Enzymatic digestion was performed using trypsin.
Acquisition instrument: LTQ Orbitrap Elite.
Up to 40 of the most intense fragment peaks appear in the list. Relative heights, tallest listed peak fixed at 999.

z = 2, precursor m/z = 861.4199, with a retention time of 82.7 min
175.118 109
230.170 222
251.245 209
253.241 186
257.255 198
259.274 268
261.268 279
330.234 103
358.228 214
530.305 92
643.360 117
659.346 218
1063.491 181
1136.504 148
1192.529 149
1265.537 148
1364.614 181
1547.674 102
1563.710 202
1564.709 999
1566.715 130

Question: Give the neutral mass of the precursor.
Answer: Computed: 1720.825 Da. Method: (m/z − 1.00728) × 2.

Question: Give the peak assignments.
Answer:
  175.118 y1+
  230.170 cleaved tag
  330.234 a1+
  358.228 b1+
  530.305 y4+
  643.360 b4+
  659.346 y5+
  1063.491 b8+
  1136.504 y10+
  1192.529 b9+
  1265.537 y11+
  1364.614 y12+

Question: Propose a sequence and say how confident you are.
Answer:
* [+229.1629]-QVEGMSSDELQNR	almost certain, 99%